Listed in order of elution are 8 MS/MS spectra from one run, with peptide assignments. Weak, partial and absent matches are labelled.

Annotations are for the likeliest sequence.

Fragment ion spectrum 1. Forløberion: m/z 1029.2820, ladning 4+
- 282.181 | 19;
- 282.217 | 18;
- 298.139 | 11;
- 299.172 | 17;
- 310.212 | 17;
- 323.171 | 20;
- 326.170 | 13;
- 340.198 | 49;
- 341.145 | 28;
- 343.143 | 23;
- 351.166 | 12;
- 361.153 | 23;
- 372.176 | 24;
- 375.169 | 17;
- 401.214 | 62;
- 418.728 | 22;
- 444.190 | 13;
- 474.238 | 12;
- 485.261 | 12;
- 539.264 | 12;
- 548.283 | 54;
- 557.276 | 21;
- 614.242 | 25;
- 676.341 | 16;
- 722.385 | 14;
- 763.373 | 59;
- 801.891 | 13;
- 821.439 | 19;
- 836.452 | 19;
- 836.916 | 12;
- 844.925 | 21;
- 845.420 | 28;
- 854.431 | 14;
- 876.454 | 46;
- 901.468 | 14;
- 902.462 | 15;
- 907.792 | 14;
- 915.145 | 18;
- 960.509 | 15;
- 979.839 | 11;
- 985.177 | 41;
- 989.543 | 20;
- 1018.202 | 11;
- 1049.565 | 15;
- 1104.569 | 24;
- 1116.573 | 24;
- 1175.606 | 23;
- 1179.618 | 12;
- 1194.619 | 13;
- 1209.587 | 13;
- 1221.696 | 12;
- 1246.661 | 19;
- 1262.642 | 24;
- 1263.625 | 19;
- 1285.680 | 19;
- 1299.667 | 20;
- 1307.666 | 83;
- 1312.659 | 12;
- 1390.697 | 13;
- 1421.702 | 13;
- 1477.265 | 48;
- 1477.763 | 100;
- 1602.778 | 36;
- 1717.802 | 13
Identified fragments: b3 = 299.172; int. LDP = 326.170; int. PDQ = 341.145; int. IM(ox)N = 375.169; y3 = 401.214; y4 = 548.283; int. PDQSAD = 614.242; y5 = 676.341; y6 = 763.373; y14++ = 801.891; b15-H2O++ = 844.925; b15-NH3++ = 845.420; y7 = 876.454; b16-H2O++ = 901.468; y8 = 989.543; y9 = 1104.569; y10 = 1175.606; y21-H2O++ = 1194.619; y11 = 1262.642; y12 = 1390.697; y14 = 1602.778; y15 = 1717.802
Candidate: QVASIIM(ox)NEHPQIQTIVLSYLDPDQSADILSQFPER picked at isotope +2 60%; else QVASIIM(ox)N(deam)EHPQIQTIVLSYLDPDQSADILSQFPER picked at isotope +1 15%; else QVASIIM(ox)NEHPQIQ(deam)TIVLSYLDPDQSADILSQFPER picked at isotope +1 5%
Source protein: Flagellar motor switch protein FliG (fliG, B6EJD7)

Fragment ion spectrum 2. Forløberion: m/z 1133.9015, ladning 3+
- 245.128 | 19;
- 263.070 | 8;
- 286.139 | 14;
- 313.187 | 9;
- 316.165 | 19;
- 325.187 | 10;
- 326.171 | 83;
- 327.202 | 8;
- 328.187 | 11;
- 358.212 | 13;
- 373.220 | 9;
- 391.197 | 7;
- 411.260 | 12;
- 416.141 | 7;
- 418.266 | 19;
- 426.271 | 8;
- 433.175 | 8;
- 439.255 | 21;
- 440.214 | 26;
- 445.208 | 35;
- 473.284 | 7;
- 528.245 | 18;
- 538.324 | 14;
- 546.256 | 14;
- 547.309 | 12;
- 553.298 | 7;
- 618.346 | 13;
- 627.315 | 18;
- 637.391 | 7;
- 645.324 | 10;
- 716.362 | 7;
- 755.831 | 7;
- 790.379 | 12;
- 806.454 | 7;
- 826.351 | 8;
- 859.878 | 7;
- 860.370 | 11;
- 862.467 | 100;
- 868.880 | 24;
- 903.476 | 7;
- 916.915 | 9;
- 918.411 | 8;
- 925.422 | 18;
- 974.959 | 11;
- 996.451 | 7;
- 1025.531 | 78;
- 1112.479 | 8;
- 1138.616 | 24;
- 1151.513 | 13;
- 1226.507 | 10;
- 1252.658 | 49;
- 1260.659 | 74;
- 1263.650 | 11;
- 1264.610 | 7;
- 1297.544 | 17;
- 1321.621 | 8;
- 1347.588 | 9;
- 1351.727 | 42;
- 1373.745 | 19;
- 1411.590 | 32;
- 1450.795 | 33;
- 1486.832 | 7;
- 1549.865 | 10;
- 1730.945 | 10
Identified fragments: int. PF = 245.128; int. DGI = 286.139; int. VVN = 313.187; int. PFA = 316.165; int. INP = 325.187; int. PID = 326.171; int. VNL = 327.202; int. DIV = 328.187; int. NLY = 391.197; b4 = 416.141; y4 = 418.266; int. VVNL = 426.271; int. DGIM(ox) = 433.175; int. PIDI = 439.255; int. NPID = 440.214; int. PFAE = 445.208; int. PIDIV = 538.324; int. PFAET = 546.256; y5 = 547.309; y6 = 618.346; int. PIDIVV = 637.391; int. PFAETV = 645.324; b16-H2O++ = 859.878; b16-NH3++ = 860.370; y8 = 862.467; b16++ = 868.880; b17-NH3++ = 916.915; b17++ = 925.422; b18++ = 974.959; y9 = 1025.531; y10 = 1138.616; y11 = 1252.658; b12 = 1297.544; b13-CH4SO = 1347.588; y12 = 1351.727; b13 = 1411.590; y13 = 1450.795; y14 = 1549.865
Candidate: GQDDGIM(ox)EQHGINPIDIVVVNLYPFAETVAK picked at isotope +1 90%
Explained intensity: 73%; Source protein: Bifunctional purine biosynthesis protein PurH (purH, B6ENA8)

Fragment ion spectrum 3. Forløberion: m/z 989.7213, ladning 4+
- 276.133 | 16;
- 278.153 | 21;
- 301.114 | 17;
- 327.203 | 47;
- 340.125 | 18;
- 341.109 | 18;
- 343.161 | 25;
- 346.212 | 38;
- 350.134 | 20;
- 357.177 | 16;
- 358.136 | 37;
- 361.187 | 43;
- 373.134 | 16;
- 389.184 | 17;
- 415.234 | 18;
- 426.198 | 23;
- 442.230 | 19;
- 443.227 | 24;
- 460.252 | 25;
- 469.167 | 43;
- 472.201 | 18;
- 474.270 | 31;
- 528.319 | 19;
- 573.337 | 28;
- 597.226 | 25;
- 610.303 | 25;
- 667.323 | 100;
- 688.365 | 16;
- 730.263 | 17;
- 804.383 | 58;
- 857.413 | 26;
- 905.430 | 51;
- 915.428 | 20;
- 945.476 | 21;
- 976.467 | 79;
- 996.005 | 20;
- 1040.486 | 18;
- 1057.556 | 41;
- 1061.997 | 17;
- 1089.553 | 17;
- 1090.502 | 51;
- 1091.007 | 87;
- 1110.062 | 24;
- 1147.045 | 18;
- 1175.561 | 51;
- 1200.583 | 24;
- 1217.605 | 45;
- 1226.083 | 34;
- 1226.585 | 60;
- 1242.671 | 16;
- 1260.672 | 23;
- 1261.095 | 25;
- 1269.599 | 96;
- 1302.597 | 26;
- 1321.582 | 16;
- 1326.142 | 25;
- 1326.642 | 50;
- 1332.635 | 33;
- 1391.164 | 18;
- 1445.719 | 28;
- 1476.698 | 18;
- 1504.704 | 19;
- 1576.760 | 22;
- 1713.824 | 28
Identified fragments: int. FQ = 276.133; y2 = 278.153; int. GNE = 301.114; int. VNL = 327.203; int. NLD = 343.161; b3 = 346.212; int. NEI = 357.177; int. GGNE = 358.136; int. FVN = 361.187; int. DEQ = 373.134; y3-NH3 = 389.184; int. VNLD = 442.230; b4-NH3 = 443.227; b4 = 460.252; int. NLDE = 472.201; int. FVNL = 474.270; b5 = 573.337; y5 = 610.303; y6 = 667.323; b6 = 688.365; y7 = 804.383; y15++ = 857.413; y8 = 905.430; b8 = 945.476; y9 = 976.467; y18++ = 1061.997; y10 = 1089.553; y19++ = 1090.502; y19++ iso1 = 1091.007; y20++ = 1147.045; y21++ = 1175.561; y11-NH3 = 1200.583; y11 = 1217.605; y22++ = 1226.083; y22++ iso1 = 1226.585; y23-NH3++ = 1261.095; y23++ = 1269.599; b12 = 1302.597; y24++ = 1326.142; y24++ iso1 = 1326.642; y12 = 1332.635; y13 = 1445.719; y28++ = 1504.704; y14 = 1576.760; y15 = 1713.824
Candidate: VFVNLDEQGGNEISTGLGFFDHMLDQIATHGGFQMK picked at isotope +3 95%
Explained intensity: 79%; Source protein: Histidine biosynthesis bifunctional protein HisB (hisB, B6EJ90)

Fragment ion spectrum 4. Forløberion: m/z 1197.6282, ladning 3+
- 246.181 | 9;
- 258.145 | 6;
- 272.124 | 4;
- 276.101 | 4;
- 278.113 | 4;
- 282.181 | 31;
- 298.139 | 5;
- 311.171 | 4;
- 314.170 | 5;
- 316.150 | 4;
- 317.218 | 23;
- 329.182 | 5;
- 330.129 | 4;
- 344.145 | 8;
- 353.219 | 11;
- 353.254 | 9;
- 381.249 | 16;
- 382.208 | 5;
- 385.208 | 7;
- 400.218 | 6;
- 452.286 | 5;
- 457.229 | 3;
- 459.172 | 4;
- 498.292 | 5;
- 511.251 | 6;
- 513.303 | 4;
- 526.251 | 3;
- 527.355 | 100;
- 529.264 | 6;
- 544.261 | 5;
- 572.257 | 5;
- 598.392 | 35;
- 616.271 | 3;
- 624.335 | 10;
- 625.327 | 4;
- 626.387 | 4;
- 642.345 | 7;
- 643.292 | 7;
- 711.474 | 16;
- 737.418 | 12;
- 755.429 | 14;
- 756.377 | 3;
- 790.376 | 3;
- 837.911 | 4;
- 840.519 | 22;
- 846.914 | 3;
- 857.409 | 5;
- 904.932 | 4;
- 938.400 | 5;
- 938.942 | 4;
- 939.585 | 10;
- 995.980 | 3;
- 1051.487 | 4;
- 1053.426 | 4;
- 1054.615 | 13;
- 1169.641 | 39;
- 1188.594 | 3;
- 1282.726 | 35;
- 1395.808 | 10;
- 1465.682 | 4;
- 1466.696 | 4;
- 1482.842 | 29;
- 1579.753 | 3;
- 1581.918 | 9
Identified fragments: y2 = 246.181; b2 = 258.145; int. AAE = 272.124; int. M(ox)Q = 276.101; int. YN = 278.113; int. LAP = 282.181; int. IDS-H2O = 298.139; b3-H2O = 311.171; int. AEL = 314.170; int. IDS = 316.150; y3 = 317.218; b3 = 329.182; int. DDV = 330.129; int. LDD = 344.145; int. APIA = 353.219; int. PIAV = 381.249; b4-H2O = 382.208; int. AAEL = 385.208; b4 = 400.218; int. LLDD = 457.229; int. DDVE = 459.172; b5-H2O = 511.251; y5 = 527.355; b5 = 529.264; y6 = 598.392; b6-H2O = 624.335; b6 = 642.345; y7 = 711.474; b7-H2O = 737.418; b7 = 755.429; b15++ = 790.376; b16-H2O++ = 837.911; y8 = 840.519; b16++ = 846.914; b18-H2O++ = 938.942; y9 = 939.585; b19-NH3++ = 995.980; y10 = 1054.615; y11 = 1169.641; b11 = 1188.594; y12 = 1282.726; y13 = 1395.808; y14 = 1482.842; b15 = 1579.753; y15 = 1581.918
Candidate: EKAAELLGTM(ox)QGGYNIDSLVSLLDDVELAPIAVK picked at isotope +2 98%
Explained intensity: 87%; Source protein: Aconitate hydratase B (acnB, B6EL27)

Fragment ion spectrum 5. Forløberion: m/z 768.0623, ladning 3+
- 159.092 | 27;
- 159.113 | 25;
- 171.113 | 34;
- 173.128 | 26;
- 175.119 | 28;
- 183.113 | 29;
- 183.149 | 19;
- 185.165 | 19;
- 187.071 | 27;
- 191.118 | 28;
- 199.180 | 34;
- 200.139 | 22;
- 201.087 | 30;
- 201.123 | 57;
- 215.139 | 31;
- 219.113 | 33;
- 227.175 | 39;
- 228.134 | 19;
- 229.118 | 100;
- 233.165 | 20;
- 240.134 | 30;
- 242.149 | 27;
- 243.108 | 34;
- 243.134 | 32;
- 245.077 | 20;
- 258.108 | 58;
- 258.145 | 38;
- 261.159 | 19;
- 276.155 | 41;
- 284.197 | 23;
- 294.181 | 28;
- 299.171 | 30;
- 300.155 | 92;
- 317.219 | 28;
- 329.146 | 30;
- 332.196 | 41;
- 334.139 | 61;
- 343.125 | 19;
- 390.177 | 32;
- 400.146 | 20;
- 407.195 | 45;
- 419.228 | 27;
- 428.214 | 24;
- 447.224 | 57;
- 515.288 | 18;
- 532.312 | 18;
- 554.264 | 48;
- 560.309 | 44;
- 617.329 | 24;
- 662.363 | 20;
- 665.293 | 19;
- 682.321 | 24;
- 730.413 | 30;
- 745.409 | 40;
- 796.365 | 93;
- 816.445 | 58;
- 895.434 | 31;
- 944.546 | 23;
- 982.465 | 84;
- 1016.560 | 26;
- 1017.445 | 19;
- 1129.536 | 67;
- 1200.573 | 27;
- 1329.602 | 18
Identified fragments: int. LG = 171.113; int. DA = 187.071; int. AF-CO = 191.118; int. LL-CO = 199.180; int. EA = 201.087; a2 = 201.123; int. AF = 219.113; int. LL = 227.175; b2 = 229.118; int. FL-CO = 233.165; int. LQ = 242.149; int. NQ = 243.108; int. QE = 258.108; y2-H2O = 258.145; int. FL = 261.159; y2 = 276.155; int. LLG = 284.197; int. GLQ = 299.171; b3 = 300.155; int. QEA = 329.146; int. AFL = 332.196; int. DAF = 334.139; y6-NH3++ = 390.177; y3 = 407.195; a4 = 419.228; int. GLQE = 428.214; b4 = 447.224; a5 = 532.312; y4 = 554.264; b5 = 560.309; y5-NH3 = 665.293; y5 = 682.321; b7 = 730.413; y6 = 796.365; y7 = 895.434; y8 = 982.465; y9 = 1129.536; y10 = 1200.573; y11 = 1329.602
Candidate: LDAFLLGLQEAFSVNQFMEK picked at isotope +2 99%
Explained intensity: 71%; Source protein: Exported protein (VSAL_p840_19, B6ESZ0)

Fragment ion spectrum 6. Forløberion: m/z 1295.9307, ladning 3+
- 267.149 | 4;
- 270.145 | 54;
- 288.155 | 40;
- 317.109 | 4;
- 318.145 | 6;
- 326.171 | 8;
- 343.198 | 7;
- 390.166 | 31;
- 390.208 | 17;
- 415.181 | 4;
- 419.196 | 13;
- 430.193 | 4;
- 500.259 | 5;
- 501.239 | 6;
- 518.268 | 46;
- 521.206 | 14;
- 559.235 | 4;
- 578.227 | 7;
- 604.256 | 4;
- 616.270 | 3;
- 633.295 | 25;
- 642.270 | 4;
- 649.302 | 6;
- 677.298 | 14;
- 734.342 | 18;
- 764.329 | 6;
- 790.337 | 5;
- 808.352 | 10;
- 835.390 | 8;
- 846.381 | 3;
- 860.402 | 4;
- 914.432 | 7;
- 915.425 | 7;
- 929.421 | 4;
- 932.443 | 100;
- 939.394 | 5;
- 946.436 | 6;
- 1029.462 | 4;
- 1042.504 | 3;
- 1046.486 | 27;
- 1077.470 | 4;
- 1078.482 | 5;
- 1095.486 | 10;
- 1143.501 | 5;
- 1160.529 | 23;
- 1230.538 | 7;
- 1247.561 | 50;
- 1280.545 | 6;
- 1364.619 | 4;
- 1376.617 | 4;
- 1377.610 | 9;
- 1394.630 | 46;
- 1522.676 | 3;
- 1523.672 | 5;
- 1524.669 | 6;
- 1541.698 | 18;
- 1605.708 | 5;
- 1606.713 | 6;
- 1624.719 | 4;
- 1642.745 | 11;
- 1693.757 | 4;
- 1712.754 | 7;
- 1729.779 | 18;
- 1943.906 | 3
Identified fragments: b3-H2O = 270.145; b3 = 288.155; int. NSD = 317.109; int. PYE = 390.166; y3 = 390.208; int. PTTD = 415.181; b4 = 419.196; int. INSD = 430.193; y4-H2O = 500.259; y4-NH3 = 501.239; y4 = 518.268; int. MPYE = 521.206; int. PYEMG = 578.227; y5-NH3 = 616.270; y5 = 633.295; int. PYEMGV = 677.298; y6 = 734.342; b7-H2O = 790.337; b7 = 808.352; y7 = 835.390; y8-H2O = 914.432; y8 = 932.443; b8 = 939.394; y9-NH3 = 1029.462; y9 = 1046.486; b10-H2O = 1077.470; b10-H2O iso1 = 1078.482; b10 = 1095.486; y10-NH3 = 1143.501; y10 = 1160.529; y11-NH3 = 1230.538; y11 = 1247.561; b13-H2O = 1364.619; y12-H2O = 1376.617; y12-NH3 = 1377.610; y12 = 1394.630; y13-NH3 = 1524.669; y13 = 1541.698; y14 = 1642.745; y15-NH3 = 1712.754; y15 = 1729.779; y17 = 1943.906
Candidate: SSLMPYEMGVSSINSDLETLSTFFSNNPTTDQTNR picked at isotope +2 95%
Explained intensity: 87%; Source protein: Methyl-accepting chemotaxis protein (VSAL_II0170, B6EQF2)

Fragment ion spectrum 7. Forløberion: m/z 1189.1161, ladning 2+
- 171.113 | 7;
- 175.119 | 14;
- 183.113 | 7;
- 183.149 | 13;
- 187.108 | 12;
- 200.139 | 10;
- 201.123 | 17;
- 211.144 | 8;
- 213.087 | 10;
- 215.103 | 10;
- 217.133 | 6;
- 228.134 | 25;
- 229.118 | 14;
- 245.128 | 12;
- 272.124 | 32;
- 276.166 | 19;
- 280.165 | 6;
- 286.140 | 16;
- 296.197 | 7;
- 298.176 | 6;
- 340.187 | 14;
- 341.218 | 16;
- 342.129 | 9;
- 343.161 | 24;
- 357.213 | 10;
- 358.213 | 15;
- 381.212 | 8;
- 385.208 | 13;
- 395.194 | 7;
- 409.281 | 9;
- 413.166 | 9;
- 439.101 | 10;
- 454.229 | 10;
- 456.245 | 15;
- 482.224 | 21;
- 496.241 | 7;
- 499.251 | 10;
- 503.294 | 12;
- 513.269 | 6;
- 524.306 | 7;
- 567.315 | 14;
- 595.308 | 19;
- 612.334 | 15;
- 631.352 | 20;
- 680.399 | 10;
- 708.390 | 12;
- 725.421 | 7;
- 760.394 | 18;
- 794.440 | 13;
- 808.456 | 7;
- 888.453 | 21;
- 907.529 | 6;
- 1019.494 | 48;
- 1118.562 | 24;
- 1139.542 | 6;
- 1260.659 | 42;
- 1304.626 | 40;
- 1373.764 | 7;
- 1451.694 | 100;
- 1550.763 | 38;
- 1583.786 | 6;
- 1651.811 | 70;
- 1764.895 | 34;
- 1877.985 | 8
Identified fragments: int. AV = 171.113; y1 = 175.119; int. TV-H2O = 183.113; int. VD-CO = 187.108; int. LN-CO = 200.139; int. TV = 201.123; int. VD = 215.103; int. LN = 228.134; int. DL = 229.118; b3 = 272.124; y2 = 276.166; int. DAV = 286.140; int. LNL = 341.218; int. DLN = 343.161; a4 = 357.213; b4 = 385.208; int. DLNL = 456.245; b5-NH3 = 482.224; b5 = 499.251; y4 = 503.294; y10++ = 595.308; b6 = 612.334; y5 = 631.352; b7-NH3 = 708.390; b7 = 725.421; y6 = 760.394; b8-H2O = 808.456; y7 = 888.453; b9-H2O = 907.529; y8 = 1019.494; y9 = 1118.562; y11 = 1304.626; y12 = 1451.694; y13 = 1550.763; y14 = 1651.811; y15 = 1764.895; y16 = 1877.985
Candidate: GVDLNLLTVFDAVMQEQNITR picked at isotope +1 99%
Explained intensity: 74%; Source protein: Probable HTH-type transcriptional regulator LeuO (leuO, B6EMM9)

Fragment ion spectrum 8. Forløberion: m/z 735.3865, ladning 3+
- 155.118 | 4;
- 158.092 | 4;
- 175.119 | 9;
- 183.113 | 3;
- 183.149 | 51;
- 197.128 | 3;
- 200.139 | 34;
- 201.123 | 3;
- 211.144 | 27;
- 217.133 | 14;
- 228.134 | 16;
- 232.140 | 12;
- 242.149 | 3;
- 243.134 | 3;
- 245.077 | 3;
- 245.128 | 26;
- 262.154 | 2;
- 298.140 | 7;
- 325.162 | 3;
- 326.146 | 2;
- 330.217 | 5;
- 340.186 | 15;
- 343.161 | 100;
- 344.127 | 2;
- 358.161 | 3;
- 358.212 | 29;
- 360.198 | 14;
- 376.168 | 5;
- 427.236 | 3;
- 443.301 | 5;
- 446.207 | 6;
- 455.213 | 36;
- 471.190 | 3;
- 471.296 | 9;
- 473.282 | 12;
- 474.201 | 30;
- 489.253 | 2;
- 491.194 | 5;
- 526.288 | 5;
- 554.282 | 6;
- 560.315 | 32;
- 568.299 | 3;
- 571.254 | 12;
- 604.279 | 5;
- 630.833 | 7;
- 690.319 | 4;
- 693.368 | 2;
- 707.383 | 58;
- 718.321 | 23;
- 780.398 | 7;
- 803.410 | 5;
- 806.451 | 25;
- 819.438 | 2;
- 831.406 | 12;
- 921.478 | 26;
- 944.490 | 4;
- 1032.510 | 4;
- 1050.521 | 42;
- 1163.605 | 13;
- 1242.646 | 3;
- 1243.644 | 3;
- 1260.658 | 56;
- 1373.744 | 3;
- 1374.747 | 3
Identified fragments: y1-NH3 = 158.092; y1 = 175.119; int. SI-H2O = 183.113; int. LP-CO = 183.149; a2 = 200.139; int. SI = 201.123; int. LP = 211.144; int. PF-CO = 217.133; b2 = 228.134; y2 = 232.140; int. IQ = 242.149; int. IE = 243.134; int. ED = 245.077; int. PF = 245.128; int. PIE = 340.186; b3 = 343.161; int. DMP = 344.127; int. IED = 358.161; int. PFL = 358.212; y3 = 360.198; int. MPF = 376.168; a4 = 446.207; int. PIED = 455.213; int. PFLL = 471.296; y4 = 473.282; b4 = 474.201; int. MPFL = 489.253; int. DMPF = 491.194; int. PIEDV = 554.282; y5 = 560.315; b5 = 571.254; y11++ = 630.833; y6 = 707.383; b6 = 718.321; a7 = 803.410; y7 = 806.451; b7 = 831.406; y8 = 921.478; b8 = 944.490; y9-H2O = 1032.510; y9 = 1050.521; y10 = 1163.605; y11-H2O = 1242.646; y11-H2O iso1 = 1243.644; y11 = 1260.658; y12 = 1373.744; y12 iso1 = 1374.747
Candidate: (cam)-AVDMPFLLPIEDVFSIQGR 75%

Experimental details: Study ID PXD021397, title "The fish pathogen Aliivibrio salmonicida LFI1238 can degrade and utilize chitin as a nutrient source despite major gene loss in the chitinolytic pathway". Species: Aliivibrio salmonicida LFI1238. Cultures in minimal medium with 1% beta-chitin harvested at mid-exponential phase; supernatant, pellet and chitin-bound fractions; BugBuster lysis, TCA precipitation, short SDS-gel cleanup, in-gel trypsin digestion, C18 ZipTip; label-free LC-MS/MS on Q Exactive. Sample conditions: strain: LFI1238; medium: minimal medium with 1% beta-chitin as sole carbon source; time: mid-exponential phase. Cleaved with trypsin. Acquired on Q Exactive with HCD.